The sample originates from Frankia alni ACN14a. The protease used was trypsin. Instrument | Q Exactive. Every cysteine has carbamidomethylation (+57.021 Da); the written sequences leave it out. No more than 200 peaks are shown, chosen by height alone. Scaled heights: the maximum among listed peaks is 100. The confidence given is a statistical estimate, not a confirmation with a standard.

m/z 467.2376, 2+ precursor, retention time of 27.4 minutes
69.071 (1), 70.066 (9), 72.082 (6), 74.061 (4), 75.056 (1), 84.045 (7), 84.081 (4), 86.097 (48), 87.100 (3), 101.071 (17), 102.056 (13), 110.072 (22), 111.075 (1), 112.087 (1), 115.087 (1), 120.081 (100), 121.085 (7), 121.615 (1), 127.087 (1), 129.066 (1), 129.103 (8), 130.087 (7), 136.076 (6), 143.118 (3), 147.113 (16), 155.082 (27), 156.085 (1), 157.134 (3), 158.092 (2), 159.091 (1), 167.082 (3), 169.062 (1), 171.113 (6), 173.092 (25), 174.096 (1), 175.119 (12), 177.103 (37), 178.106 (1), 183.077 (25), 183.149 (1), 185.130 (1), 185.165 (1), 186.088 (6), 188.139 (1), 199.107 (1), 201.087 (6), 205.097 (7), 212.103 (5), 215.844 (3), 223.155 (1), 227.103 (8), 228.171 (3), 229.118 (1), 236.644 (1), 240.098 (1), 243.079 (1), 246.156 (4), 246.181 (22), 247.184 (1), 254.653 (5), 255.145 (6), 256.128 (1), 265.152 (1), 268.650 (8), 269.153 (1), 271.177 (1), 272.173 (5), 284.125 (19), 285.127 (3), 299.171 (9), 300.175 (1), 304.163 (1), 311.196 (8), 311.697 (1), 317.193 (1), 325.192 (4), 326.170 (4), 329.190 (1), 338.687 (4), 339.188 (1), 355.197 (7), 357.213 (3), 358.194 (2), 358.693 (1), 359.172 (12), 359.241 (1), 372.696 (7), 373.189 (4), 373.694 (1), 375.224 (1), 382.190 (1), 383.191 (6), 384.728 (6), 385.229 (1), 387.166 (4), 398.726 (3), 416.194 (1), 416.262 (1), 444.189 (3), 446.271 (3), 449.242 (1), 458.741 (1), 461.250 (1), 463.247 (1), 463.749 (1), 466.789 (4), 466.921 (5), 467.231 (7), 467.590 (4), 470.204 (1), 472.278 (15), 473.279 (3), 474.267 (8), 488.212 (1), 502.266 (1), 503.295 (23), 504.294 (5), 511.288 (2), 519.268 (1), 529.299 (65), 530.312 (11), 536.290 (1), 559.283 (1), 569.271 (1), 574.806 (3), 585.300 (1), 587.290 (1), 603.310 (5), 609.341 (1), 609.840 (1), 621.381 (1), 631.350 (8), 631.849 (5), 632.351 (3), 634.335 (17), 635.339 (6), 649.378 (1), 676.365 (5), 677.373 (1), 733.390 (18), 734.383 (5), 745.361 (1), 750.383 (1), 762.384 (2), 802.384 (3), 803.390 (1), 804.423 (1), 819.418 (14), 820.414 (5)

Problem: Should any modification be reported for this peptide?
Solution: No, none.

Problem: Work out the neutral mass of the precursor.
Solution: 932.461 Da; that is (m/z − 1.00728) times 2.

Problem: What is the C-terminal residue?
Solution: Lysine, symbol K.

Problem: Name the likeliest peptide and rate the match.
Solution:
1. EAGFGPEVK	99%

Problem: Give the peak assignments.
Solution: 70.07 -> immonium P | 72.08 -> immonium V | 84.05 -> immonium E-H2O | 84.08 -> immonium K-NH3 | 101.07 -> AG-CO internal | 102.06 -> a1 | 120.08 -> immonium F | 121.09 -> immonium F 13C | 127.09 -> GP-CO internal | 129.07 -> AG internal | 129.10 -> y1-H2O | 130.09 -> y1-NH3 | 147.11 -> y1 | 155.08 -> GP internal | 156.09 -> GP internal 13C | 173.09 -> a2 | 174.10 -> a2 13C | 177.10 -> GF-CO internal | 178.11 -> GF-CO internal 13C | 183.08 -> b2-H2O | 199.11 -> PE-CO internal | 201.09 -> b2 | 205.10 -> GF internal | 227.10 -> PE internal | 228.17 -> y2-H2O | 229.12 -> EV internal | 236.64 -> y4(2+) | 240.10 -> b3-H2O | 246.18 -> y2 | 247.18 -> y2 13C | 265.15 -> y5(2+) | 284.13 -> GPE internal | 285.13 -> GPE internal 13C | 326.17 -> PEV internal | 338.69 -> y6(2+) | 339.19 -> y6(2+) 13C | 357.21 -> y3-H2O | 358.19 -> y3-NH3 | 359.17 -> GFGP internal | 375.22 -> y3 | 383.19 -> GPEV internal | 387.17 -> b4-H2O | 444.19 -> b5-H2O | 472.28 -> y4 | 473.28 -> y4 13C | 511.29 -> y5-H2O | 529.30 -> y5 | 676.37 -> y6 | 677.37 -> y6 13C | 733.39 -> y7 | 804.42 -> y8

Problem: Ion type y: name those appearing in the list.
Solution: y1, y2, y3, y4, y5, y6, y7 and y8.

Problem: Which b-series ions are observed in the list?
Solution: b2.